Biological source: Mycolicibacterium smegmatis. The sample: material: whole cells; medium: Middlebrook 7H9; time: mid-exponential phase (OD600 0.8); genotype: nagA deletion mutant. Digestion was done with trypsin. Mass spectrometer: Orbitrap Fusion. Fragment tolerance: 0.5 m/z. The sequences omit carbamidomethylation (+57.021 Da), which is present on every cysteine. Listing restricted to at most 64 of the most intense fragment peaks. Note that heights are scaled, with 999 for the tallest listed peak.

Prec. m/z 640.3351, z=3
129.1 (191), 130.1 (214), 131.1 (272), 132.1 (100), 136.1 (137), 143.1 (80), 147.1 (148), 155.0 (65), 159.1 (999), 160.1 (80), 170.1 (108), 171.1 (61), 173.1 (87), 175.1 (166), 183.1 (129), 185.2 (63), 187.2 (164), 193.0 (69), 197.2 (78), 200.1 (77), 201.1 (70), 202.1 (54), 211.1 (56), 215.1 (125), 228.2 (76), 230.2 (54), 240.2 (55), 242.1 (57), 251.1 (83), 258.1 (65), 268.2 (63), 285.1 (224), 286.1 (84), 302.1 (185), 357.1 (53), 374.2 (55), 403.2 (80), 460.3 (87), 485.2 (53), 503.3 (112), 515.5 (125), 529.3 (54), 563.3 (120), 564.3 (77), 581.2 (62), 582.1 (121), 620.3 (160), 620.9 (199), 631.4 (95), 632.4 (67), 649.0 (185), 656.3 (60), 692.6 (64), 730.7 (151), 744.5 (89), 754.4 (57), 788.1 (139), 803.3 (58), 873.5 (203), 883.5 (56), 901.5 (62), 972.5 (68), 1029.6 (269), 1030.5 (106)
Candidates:
1. SAWDYGPLGVELKENIK - 99%
Mods: none | Calculated monoisotopic mass: 1917.9836 Da | Protein match: Glycine--tRNA ligase (glyS, A0R0R9) | Protein positions: 30-46 | Species: Mycolicibacterium smegmatis | Measured neutral mass: 1917.983 Da | Stretches of unproven order: S1-W3, P7-L8, N15-I16
Fragment annotation: {"y1-H2O": 129.1, "y1-NH3": 130.1, "a2": 131.1, "immonium Y": 136.1, "y1": 147.1, "b3(2+)": 173.1, "y2-H2O": 242.1, "y3": 374.2, "b4": 460.3, "y4": 503.3, "y9(2+)": 515.5, "y11(2+)": 620.3, "y5": 631.4, "y12(2+)": 649.0, "y13(2+)": 730.7, "y6": 744.5, "y14(2+)": 788.1, "y7": 873.5, "y8": 972.5, "y9": 1029.6, "y9 M+1": 1030.5}